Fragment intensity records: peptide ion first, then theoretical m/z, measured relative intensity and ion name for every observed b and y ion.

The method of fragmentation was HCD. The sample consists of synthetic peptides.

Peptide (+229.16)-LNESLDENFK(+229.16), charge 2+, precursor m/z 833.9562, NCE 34
(343.254 m/z, 72) (b1)
(376.276 m/z, 66) (y1)
(457.297 m/z, 32) (b2)
(523.344 m/z, 35) (y2)
(586.340 m/z, 56) (b3)
(637.387 m/z, 45) (y3)
(673.372 m/z, 33) (b4)
(766.430 m/z, 95) (y4)
(786.456 m/z, 26) (b5)
(881.457 m/z, 36) (y5)
(901.483 m/z, 100) (b6)
(994.541 m/z, 16) (y6)
(1030.525 m/z, 26) (b7)
(1081.573 m/z, 35) (y7)
(1144.568 m/z, 20) (b8)
(1210.615 m/z, 14) (y8)
(1291.637 m/z, 18) (b9)
(1324.658 m/z, 37) (y9)

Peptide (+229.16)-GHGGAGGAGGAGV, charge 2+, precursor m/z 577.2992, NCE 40
(118.086 m/z, 5) (y1)
(175.108 m/z, 15) (y2)
(246.145 m/z, 2) (y3)
(287.192 m/z, 2) (b1)
(333.680 m/z, 23) (b6(2+))
(362.190 m/z, 100) (b7(2+))
(397.709 m/z, 42) (b8(2+))
(424.251 m/z, 9) (b2)
(426.220 m/z, 54) (b9(2+))
(454.730 m/z, 34) (b10(2+))
(481.272 m/z, 4) (b3)
(490.249 m/z, 3) (b11(2+))
(538.294 m/z, 8) (b4)
(609.331 m/z, 7) (b5)
(666.352 m/z, 5) (b6)
(723.374 m/z, 13) (b7)
(794.411 m/z, 5) (b8)
(851.432 m/z, 4) (b9)
(908.454 m/z, 8) (b10)

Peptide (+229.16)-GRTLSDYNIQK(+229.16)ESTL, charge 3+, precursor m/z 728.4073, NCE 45
(132.102 m/z, 3) (y1)
(222.150 m/z, 5) (b2(2+))
(233.150 m/z, 5) (y2)
(272.674 m/z, 5) (b3(2+))
(287.192 m/z, 3) (b1)
(329.216 m/z, 2) (b4(2+))
(372.732 m/z, 5) (b5(2+))
(430.245 m/z, 100) (b6(2+))
(443.293 m/z, 3) (b2)
(511.777 m/z, 7) (b7(2+))
(544.340 m/z, 2) (b3)
(568.799 m/z, 34) (b8(2+))
(625.341 m/z, 4) (b9(2+))
(689.370 m/z, 4) (b10(2+))
(744.457 m/z, 3) (b5)
(806.482 m/z, 7) (y5)
(859.484 m/z, 29) (b6)
(934.541 m/z, 5) (y6)
(1022.547 m/z, 3) (b7)
(1047.625 m/z, 1) (y7)
(1136.590 m/z, 12) (b8)
(1249.674 m/z, 1) (b9)
(1377.732 m/z, 2) (b10)

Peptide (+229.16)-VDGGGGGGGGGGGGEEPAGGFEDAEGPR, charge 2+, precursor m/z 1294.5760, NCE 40
(175.119 m/z, 13) (y1)
(272.172 m/z, 10) (y2)
(329.193 m/z, 65) (y3)
(329.239 m/z, 26) (b1)
(444.266 m/z, 82) (b2)
(458.236 m/z, 6) (y4)
(501.287 m/z, 9) (b3)
(529.273 m/z, 100) (y5)
(558.308 m/z, 11) (b4)
(615.330 m/z, 12) (b5)
(644.300 m/z, 18) (y6)
(672.351 m/z, 12) (b6)
(729.373 m/z, 10) (b7)
(773.342 m/z, 6) (y7)
(786.394 m/z, 9) (b8)
(843.416 m/z, 12) (b9)
(900.437 m/z, 9) (b10)
(920.411 m/z, 6) (y8)
(957.459 m/z, 12) (b11)
(977.432 m/z, 9) (y9)
(1014.480 m/z, 7) (b12)
(1034.454 m/z, 14) (y10)
(1071.502 m/z, 9) (b13)
(1105.491 m/z, 4) (y11)
(1128.523 m/z, 8) (b14)
(1202.544 m/z, 54) (y12)
(1257.566 m/z, 18) (b15)
(1331.586 m/z, 9) (y13)
(1386.608 m/z, 18) (b16)
(1460.629 m/z, 2) (y14)
(1483.661 m/z, 2) (b17)
(1517.650 m/z, 4) (y15)
(1554.698 m/z, 2) (b18)
(1574.672 m/z, 4) (y16)
(1611.720 m/z, 2) (b19)
(1631.693 m/z, 3) (y17)
(1688.715 m/z, 3) (y18)
(1745.736 m/z, 2) (y19)
(1802.758 m/z, 2) (y20)
(1859.779 m/z, 3) (y21)
(1973.822 m/z, 2) (y23)

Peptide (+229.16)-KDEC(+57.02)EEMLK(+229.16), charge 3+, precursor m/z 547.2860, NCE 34
(237.150 m/z, 2) (b2(2+))
(245.184 m/z, 2) (y2(2+))
(301.671 m/z, 6) (b3(2+))
(376.276 m/z, 100) (y1)
(381.686 m/z, 6) (b4(2+))
(446.208 m/z, 9) (b5(2+))
(473.292 m/z, 32) (b2)
(489.360 m/z, 85) (y2)
(510.729 m/z, 10) (b6(2+))
(602.335 m/z, 42) (b3)
(620.400 m/z, 43) (y3)
(749.443 m/z, 17) (y4)
(762.365 m/z, 11) (b4)
(878.485 m/z, 5) (y5)
(891.408 m/z, 9) (b5)
(1020.451 m/z, 10) (b6)
(1151.491 m/z, 1) (b7)

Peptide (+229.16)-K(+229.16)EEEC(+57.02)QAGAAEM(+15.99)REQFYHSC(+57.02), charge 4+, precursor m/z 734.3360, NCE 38
(179.048 m/z, 85) (y1)
(266.081 m/z, 100) (y2)
(294.218 m/z, 8) (b1(2+))
(358.739 m/z, 18) (b2(2+))
(403.139 m/z, 45) (y3)
(423.260 m/z, 26) (b3(2+))
(487.782 m/z, 34) (b4(2+))
(563.740 m/z, 2) (y8(2+))
(566.203 m/z, 7) (y4)
(567.797 m/z, 35) (b5(2+))
(587.428 m/z, 5) (b1)
(631.826 m/z, 60) (b6(2+))
(637.258 m/z, 2) (y9(2+))
(655.657 m/z, 2) (b13(3+))
(667.345 m/z, 48) (b7(2+))
(695.855 m/z, 65) (b8(2+))
(698.671 m/z, 5) (b14(3+))
(713.271 m/z, 2) (y5)
(716.471 m/z, 2) (b2)
(731.374 m/z, 52) (b9(2+))
(741.358 m/z, 37) (b15(3+))
(766.893 m/z, 30) (b10(2+))
(790.380 m/z, 35) (b16(3+))
(831.414 m/z, 25) (b11(2+))
(844.735 m/z, 14) (b17(3+))
(974.556 m/z, 5) (b4)
(1111.533 m/z, 5) (b15(2+))
(1185.067 m/z, 3) (b16(2+))

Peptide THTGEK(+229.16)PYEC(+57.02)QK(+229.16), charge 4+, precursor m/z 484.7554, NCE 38
(239.114 m/z, 74) (b2)
(252.671 m/z, 1) (y2(2+))
(263.616 m/z, 2) (b5(2+))
(327.517 m/z, 6) (b7(3+))
(332.686 m/z, 8) (y3(2+))
(340.162 m/z, 12) (b3)
(376.276 m/z, 92) (y1)
(442.245 m/z, 100) (b6(2+))
(490.772 m/z, 12) (b7(2+))
(504.334 m/z, 53) (y2)
(526.226 m/z, 5) (b5)
(572.303 m/z, 21) (b8(2+))
(636.825 m/z, 13) (b9(2+))
(664.365 m/z, 28) (y3)
(793.408 m/z, 4) (y4)
(883.484 m/z, 3) (b6)

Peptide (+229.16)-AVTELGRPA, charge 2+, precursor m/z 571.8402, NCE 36
(187.108 m/z, 49) (y2)
(301.207 m/z, 27) (b1)
(343.209 m/z, 1) (y3)
(400.230 m/z, 3) (y4)
(400.276 m/z, 16) (b2)
(478.790 m/z, 100) (b7(2+))
(501.323 m/z, 10) (b3)
(513.314 m/z, 22) (y5)
(527.316 m/z, 6) (b8(2+))
(630.366 m/z, 42) (b4)
(642.357 m/z, 4) (y6)
(800.472 m/z, 12) (b6)
(842.473 m/z, 16) (y8)
(956.573 m/z, 1) (b7)

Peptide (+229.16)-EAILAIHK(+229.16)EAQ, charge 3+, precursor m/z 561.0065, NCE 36
(147.076 m/z, 5) (y1)
(218.114 m/z, 3) (y2)
(359.213 m/z, 7) (b1)
(421.240 m/z, 34) (y5(2+))
(430.250 m/z, 14) (b2)
(477.782 m/z, 6) (y6(2+))
(489.303 m/z, 27) (b7(2+))
(513.301 m/z, 5) (y7(2+))
(543.334 m/z, 47) (b3)
(569.843 m/z, 3) (y8(2+))
(656.418 m/z, 66) (b4)
(661.903 m/z, 3) (y10(2+))
(667.932 m/z, 4) (b8(2+))
(704.414 m/z, 37) (y4)
(727.455 m/z, 100) (b5)
(732.453 m/z, 4) (b9(2+))
(767.971 m/z, 3) (b10(2+))
(840.539 m/z, 39) (b6)
(841.473 m/z, 30) (y5)
(954.557 m/z, 4) (y6)
(1025.594 m/z, 2) (y7)
(1138.678 m/z, 2) (y8)

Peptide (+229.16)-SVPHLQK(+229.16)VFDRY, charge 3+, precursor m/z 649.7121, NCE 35
(182.081 m/z, 3) (y1)
(317.202 m/z, 20) (b1)
(325.695 m/z, 12) (b4(2+))
(338.182 m/z, 27) (y2)
(416.271 m/z, 32) (b2)
(446.266 m/z, 4) (b6(2+))
(453.209 m/z, 2) (y3)
(513.323 m/z, 4) (b3)
(528.806 m/z, 2) (y6(2+))
(592.835 m/z, 3) (y7(2+))
(600.278 m/z, 3) (y4)
(624.895 m/z, 5) (b7(2+))
(649.377 m/z, 100) (y8(2+))
(650.382 m/z, 84) (b4)
(674.429 m/z, 4) (b8(2+))
(717.906 m/z, 3) (y9(2+))
(747.964 m/z, 2) (b9(2+))
(763.466 m/z, 1) (b5)
(766.433 m/z, 25) (y10(2+))
(805.477 m/z, 15) (b10(2+))
(815.967 m/z, 6) (y11(2+))
(1056.604 m/z, 2) (y6)
(1184.662 m/z, 2) (y7)
(1297.747 m/z, 1) (y8)